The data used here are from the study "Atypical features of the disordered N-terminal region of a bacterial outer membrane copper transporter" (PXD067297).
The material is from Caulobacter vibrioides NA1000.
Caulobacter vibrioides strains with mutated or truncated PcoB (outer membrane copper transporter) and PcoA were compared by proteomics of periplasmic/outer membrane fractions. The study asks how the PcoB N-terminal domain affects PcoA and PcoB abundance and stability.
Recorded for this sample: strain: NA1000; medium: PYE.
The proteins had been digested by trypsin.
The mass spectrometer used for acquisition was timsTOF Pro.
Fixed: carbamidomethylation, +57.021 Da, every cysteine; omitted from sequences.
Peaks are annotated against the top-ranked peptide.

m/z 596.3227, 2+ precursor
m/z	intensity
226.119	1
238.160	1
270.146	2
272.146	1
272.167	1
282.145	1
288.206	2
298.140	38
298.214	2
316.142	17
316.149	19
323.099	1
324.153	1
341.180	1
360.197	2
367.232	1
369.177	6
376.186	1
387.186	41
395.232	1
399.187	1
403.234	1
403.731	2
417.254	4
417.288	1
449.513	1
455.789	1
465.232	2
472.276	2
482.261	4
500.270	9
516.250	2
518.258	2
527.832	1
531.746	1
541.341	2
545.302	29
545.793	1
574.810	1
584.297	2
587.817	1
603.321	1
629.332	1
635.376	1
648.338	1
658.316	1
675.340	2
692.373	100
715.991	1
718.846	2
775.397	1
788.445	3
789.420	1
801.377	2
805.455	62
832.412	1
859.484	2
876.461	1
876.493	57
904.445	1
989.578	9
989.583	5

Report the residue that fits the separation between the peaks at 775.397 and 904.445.
The observed gap, 129.048, agrees with the residue mass of glutamate (E), 129.043.

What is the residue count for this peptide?
Its length is 10 residues.

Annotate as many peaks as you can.
| m/z | ion |
|---|---|
| 288.206 | y2 +IR |
| 545.302 | y4 +QE |
| 692.373 | y5 +F |
| 805.455 | y6 +I |
| 403.234 | y6 2+ |
| 876.493 | y7 +A |
| 989.578 | y8 +L |
| 316.149 | b3 +DSL |
| 387.186 | b4 +A |
| 500.270 | b5 +I |
| 775.397 | b7 +FQ |
| 904.445 | b8 +E |
| 675.340 | y5-NH3 |
| 298.140 | b3-H2O |
| 369.177 | b4-H2O |
| 482.261 | b5-H2O |
| 629.332 | b6-H2O |
| 472.276 | a5 |
| 298.214 | int. LAI |
| 518.258 | int. IFQE |

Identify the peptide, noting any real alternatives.
DSLAIFQEIR
Chance of being right: 0.99

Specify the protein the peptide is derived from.
2-dehydro-3-deoxyphosphooctonate aldolase (kdsA, B8H5A9), residues 88 to 97.

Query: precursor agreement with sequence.
A theoretical m/z of 596.3220 puts the error at +1.1 ppm.

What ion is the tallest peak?
The peak at m/z 692.373 comes from y5, that is, the last 5 residues (FQEIR), charge 1+.